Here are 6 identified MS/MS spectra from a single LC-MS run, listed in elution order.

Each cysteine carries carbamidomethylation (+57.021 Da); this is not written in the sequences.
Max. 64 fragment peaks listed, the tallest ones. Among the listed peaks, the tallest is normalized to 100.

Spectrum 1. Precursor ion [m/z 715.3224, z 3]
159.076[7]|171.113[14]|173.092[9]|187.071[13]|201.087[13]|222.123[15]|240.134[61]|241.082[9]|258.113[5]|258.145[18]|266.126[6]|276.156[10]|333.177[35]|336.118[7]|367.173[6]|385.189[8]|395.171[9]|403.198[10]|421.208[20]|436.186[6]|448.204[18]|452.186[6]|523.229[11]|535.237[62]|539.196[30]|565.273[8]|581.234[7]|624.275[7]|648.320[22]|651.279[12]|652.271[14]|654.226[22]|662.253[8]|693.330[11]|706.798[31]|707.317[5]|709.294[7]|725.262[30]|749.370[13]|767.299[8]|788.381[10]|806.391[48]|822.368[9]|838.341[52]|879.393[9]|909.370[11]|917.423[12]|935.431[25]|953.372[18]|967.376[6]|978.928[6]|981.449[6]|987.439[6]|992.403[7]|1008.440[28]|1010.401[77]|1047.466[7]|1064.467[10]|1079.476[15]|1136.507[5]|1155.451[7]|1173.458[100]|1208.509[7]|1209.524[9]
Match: GIADAHQEGEAEEGTISDGEK picked at isotope +1
Posterior probability: 99%
Modified residues: none; Chemical formula: C86H135N25O39; Protein's organism: Zalophus californianus; Order not shown by the fragments: G1-I2, A3-H6, E20-K21
Ion assignments: b2 (171.113); y2-18 (258.145); y2 (276.156); y3 (333.177); y4 (448.204); int(DAHQ) (452.186); y5 (535.237); b6 (565.273); y12-17^2 (624.275); y6 (648.320); b7 (693.330); y7 (749.370); y8-18 (788.381); y8 (806.391); b8 (822.368); b9 (879.393); y9-18 (917.423); y9 (935.431); b10 (1008.440); y10 (1064.467); b11 (1079.476); b12 (1208.509)

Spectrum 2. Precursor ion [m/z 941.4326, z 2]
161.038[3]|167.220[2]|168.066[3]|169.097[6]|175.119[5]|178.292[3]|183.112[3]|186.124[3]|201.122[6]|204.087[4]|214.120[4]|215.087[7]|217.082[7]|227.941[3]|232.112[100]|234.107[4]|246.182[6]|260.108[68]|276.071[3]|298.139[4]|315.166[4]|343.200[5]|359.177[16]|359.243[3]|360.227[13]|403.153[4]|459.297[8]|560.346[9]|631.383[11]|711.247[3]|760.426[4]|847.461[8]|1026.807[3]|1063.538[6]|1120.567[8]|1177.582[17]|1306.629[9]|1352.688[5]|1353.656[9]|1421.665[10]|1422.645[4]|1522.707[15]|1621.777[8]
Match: CVVTDEGGSESEATVNVK picked at isotope +1
Posterior probability: 99%
Modified residues: only the fixed ones; Chemical formula: C75H125N21O33S; Protein's organism: Zalophus californianus; Order not shown by the fragments: C1-V2, S9-E10, V17-K18
Ion assignments: int(VN-28) (186.124); int(VN) (214.120); int(TD) (217.082); a2 (232.112); y2 (246.182); b2 (260.108); y3-17 (343.200); b3 (359.177); y3 (360.227); int(TDEG) (403.153); y4 (459.297); y5 (560.346); y6 (631.383); y7 (760.426); y8 (847.461); y10 (1063.538); y11 (1120.567); y12 (1177.582); y13 (1306.629); y14 (1421.665); y15 (1522.707); y16 (1621.777)

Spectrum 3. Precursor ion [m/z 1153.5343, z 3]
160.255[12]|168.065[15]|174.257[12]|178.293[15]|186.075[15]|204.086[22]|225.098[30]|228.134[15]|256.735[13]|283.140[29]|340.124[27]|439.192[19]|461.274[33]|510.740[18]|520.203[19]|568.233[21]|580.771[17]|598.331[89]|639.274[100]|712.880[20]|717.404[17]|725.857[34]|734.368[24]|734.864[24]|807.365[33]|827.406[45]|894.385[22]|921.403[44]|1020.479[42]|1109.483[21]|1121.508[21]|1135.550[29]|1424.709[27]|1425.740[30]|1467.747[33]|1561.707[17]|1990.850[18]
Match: HSDVEAPANVTGYSFAGDGDPGTCSPLRHSVQ[Deamidated]K picked at isotope +1
Posterior probability: 90%
Modified residues: deamidation on Q32; Chemical formula: C146H221N43O53S; Protein's organism: Zalophus californianus; Order not shown by the fragments: H1-S2, P7-A8, G12-D20, P21-K33
Ion assignments: b2 (225.098); int(PAN) (283.140); b3 (340.124); b4 (439.192); b10^2 (510.740); b5 (568.233); b12-18^2 (580.771); b6 (639.274); y13-17^2 (725.857); y13^2 (734.368); y13^2 13C (734.864); b8 (807.365); b9 (921.403); b10 (1020.479); b11 (1121.508); y13 (1467.747); b20 (1990.850)

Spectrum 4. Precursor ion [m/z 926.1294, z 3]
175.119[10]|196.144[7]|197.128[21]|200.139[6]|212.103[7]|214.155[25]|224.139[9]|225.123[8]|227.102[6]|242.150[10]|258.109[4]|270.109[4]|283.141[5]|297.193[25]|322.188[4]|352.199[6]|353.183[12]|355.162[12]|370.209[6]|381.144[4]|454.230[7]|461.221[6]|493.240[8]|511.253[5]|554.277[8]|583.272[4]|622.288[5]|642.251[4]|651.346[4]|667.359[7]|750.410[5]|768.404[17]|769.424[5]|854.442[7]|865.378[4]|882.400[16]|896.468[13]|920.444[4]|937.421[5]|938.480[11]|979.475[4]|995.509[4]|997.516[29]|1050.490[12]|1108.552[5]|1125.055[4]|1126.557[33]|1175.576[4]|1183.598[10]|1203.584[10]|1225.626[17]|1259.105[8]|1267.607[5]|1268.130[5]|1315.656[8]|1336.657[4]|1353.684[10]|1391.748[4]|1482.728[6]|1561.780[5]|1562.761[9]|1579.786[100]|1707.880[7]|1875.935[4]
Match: QLQGTEENPAKPEQVETQTLTMFR picked at isotope +1
Posterior probability: 99%
Modified residues: none; Chemical formula: C118H191N33O42S; Protein's organism: Zalophus californianus; Order not shown by the fragments: Q1-L2, G4-E7, P9-A10, T21-M22
Ion assignments: y1 (175.119); int(AK) (200.139); int(NP) (212.103); a2 (214.155); b2-18 (224.139); b2-17 (225.123); int(PE) (227.102); b2 (242.150); int(EQ) (258.109); int(NPA) (283.141); int(PAK) (297.193); y2 (322.188); b3-18 (352.199); b3-17 (353.183); int(PEQ) (355.162); b3 (370.209); int(PEQV) (454.230); b5-17 (511.253); y4 (554.277); int(PEQVE) (583.272); int(PAKPEQ) (651.346); y5 (667.359); y6 (768.404); y14^2 (854.442); b8-18 (882.400); y7 (896.468); y16^2 (938.480); y17^2 (995.509); y8 (997.516); b10-18 (1050.490); y9-18 (1108.552); y9 (1126.557); y21^2 (1203.584); y10 (1225.626); y22-17^2 (1259.105); y22^2 (1267.607); y11-17 (1336.657); y11 (1353.684); y12 (1482.728); y13-18 (1561.780); y13-17 (1562.761); y13 (1579.786); y14 (1707.880)

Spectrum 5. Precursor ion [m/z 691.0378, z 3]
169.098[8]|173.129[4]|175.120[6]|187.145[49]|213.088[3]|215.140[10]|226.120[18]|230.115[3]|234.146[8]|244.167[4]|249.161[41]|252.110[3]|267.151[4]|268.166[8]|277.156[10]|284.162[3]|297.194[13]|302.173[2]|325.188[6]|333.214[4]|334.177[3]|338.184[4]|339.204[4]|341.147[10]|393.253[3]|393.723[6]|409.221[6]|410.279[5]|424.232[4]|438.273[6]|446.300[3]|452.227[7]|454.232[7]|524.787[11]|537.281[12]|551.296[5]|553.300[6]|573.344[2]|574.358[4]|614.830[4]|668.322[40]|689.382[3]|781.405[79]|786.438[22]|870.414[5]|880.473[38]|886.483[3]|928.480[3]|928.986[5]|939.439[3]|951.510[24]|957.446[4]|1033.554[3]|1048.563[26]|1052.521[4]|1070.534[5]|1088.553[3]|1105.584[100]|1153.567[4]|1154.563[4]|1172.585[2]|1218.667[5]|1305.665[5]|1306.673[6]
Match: TLSLGGHVGFDSLPDQLVSK picked at isotope +1
Posterior probability: 99%
Modified residues: none; Chemical formula: C92H148N24O30; Protein's organism: Zalophus californianus; Order not shown by the fragments: T1-L2, L4-V8, G9-F10, D11-L13, S19-K20
Ion assignments: a2 (187.145); b2 (215.140); y2 (234.146); int(GGH) (252.110); b3-18 (284.162); b3 (302.173); y3 (333.214); int(PDQ) (341.147); y7^2 (393.723); y4 (446.300); int(LPDQ) (454.232); y10^2 (551.296); int(PDQLV) (553.300); y5 (574.358); y6 (689.382); y7 (786.438); y18^2 (928.480); y18^2 13C (928.986); b10-18 (951.510); b12-18 (1153.567); b12-18 13C (1154.563); y12 (1305.665); y12 13C (1306.673)

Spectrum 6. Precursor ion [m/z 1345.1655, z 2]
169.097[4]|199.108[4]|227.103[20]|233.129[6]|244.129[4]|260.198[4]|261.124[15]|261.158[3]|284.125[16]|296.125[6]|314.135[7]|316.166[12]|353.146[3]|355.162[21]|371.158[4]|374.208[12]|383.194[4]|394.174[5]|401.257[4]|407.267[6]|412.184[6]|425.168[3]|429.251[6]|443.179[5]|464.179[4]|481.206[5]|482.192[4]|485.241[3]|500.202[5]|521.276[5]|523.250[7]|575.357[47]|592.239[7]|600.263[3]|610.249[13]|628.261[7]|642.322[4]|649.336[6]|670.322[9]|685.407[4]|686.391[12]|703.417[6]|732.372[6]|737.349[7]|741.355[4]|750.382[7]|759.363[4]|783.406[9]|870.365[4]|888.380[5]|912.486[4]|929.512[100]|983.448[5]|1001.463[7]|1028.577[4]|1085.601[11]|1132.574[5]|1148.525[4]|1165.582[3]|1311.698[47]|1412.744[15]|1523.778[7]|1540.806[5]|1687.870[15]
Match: GAGPESEPYIFQTPEGVPEQPAFLK picked at isotope +1
Posterior probability: 99%
Modified residues: none; Chemical formula: C124H182N28O39; Protein's organism: Zalophus californianus; Order not shown by the fragments: G1-E5, S6-E7, P8-Y9, P14-E15, P18-E19, P21-A22, L24-K25
Ion assignments: int(PA) (169.097); int(TP) (199.108); int(PE) (227.103); int(PY-28) (233.129); y2 (260.198); int(PY) (261.124); int(IF) (261.158); int(GPE) (284.125); int(PES-18) (296.125); int(PES) (314.135); int(PAF) (316.166); int(PEQ) (355.162); int(GPES) (371.158); int(PYI) (374.208); int(PEGV) (383.194); b5-18 (394.174); y3 (407.267); b5 (412.184); int(PAFL) (429.251); int(PESE) (443.179); b6-18 (481.206); int(PYIF) (521.276); int(PEQPA) (523.250); y5 (575.357); a7 (600.263); b7-18 (610.249); b7 (628.261); int(PYIFQ) (649.336); int(PEQPAF) (670.322); y6-17 (686.391); y6 (703.417); int(PYIFQT) (750.382); b9-18 (870.365); b9 (888.380); y8-17 (912.486); y8 (929.512); b10-18 (983.448); b10 (1001.463); y9 (1028.577); y10 (1085.601); b11 (1148.525); y12 (1311.698); y13 (1412.744); y14-17 (1523.778); y14 (1540.806); y15 (1687.870)

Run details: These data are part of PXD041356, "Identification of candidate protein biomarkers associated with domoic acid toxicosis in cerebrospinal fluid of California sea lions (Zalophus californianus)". This sample is of Zalophus californianus origin. Protein digestion was performed with trypsin. Instrument = Orbitrap Fusion Lumos.